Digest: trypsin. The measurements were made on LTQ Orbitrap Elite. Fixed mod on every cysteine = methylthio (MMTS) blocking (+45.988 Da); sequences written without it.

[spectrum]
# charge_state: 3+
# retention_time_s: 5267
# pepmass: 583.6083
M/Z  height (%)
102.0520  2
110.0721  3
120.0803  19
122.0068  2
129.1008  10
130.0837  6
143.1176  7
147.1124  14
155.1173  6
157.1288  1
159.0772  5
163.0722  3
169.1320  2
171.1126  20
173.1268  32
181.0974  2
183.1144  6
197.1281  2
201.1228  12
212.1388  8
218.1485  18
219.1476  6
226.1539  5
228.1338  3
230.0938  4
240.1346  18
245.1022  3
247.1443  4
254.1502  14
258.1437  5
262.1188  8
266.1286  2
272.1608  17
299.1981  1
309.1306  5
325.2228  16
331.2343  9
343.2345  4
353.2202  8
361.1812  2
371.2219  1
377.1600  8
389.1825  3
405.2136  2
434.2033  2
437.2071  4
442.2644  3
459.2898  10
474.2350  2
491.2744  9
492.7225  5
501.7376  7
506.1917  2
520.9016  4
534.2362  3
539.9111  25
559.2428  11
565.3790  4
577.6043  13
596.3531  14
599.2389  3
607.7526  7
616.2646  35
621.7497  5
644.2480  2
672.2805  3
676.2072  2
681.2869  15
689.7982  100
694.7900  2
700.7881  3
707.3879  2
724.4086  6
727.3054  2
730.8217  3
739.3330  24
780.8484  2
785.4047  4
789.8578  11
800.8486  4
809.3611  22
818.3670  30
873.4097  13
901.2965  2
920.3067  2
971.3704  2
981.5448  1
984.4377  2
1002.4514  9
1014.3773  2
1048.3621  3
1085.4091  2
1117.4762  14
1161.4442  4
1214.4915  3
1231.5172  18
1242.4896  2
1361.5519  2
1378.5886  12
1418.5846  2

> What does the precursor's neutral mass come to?
1747.803 Da, found by subtracting 1.00728 from the m/z and multiplying the difference by 3.

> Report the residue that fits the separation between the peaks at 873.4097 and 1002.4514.
Delta = 129.0417; match: glutamate (E) (residue mass 129.0426).

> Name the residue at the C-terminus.
K, lysine.

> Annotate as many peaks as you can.
147.1124 -> y1 +K, 218.1485 -> y2 +A, 331.2343 -> y3 +L, 459.2898 -> y4 +Q, 596.3531 -> y5 +H, 724.4086 -> y6 +Q, 873.4097 -> y7 +C, 437.2071 -> y7++, 1002.4514 -> y8 +E, 1117.4762 -> y9 +D, 559.2428 -> y9++, 1231.5172 -> y10 +N, 616.2646 -> y10++, 1378.5886 -> y11 +F, 689.7982 -> y11++, 739.3330 -> y12++ +V, 789.8578 -> y13++ +T, 818.3670 -> y14++ +G, 171.1126 -> b2 +LG, 272.1608 -> b3 +T, 1418.5846 -> b12, 129.1008 -> y1-H2O, 201.1228 -> y2-NH3, 442.2644 -> y4-NH3, 707.3879 -> y6-NH3, 984.4377 -> y8-H2O, 492.7225 -> y8-H2O++, 1214.4915 -> y10-NH3, 607.7526 -> y10-NH3++, 1361.5519 -> y11-NH3, 681.2869 -> y11-NH3++, 730.8217 -> y12-NH3++, 780.8484 -> y13-H2O++, 809.3611 -> y14-H2O++, 254.1502 -> b3-H2O, 353.2202 -> b4-H2O, 700.7881 -> b12-H2O++, 143.1176 -> a2, 577.6043 -> p-H2O+++, 159.0772 -> internal-GT, 219.1476 -> internal-VF-CO, 240.1346 -> internal-GTV-H2O, 247.1443 -> internal-VF, 258.1437 -> internal-GTV, 262.1188 -> internal-FN, 405.2136 -> internal-GTVF, 506.1917 -> internal-FNDE, 110.0721 -> Imm-H, 120.0803 -> Imm-F

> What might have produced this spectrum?
LGTVFNDECQHQLAK - 99%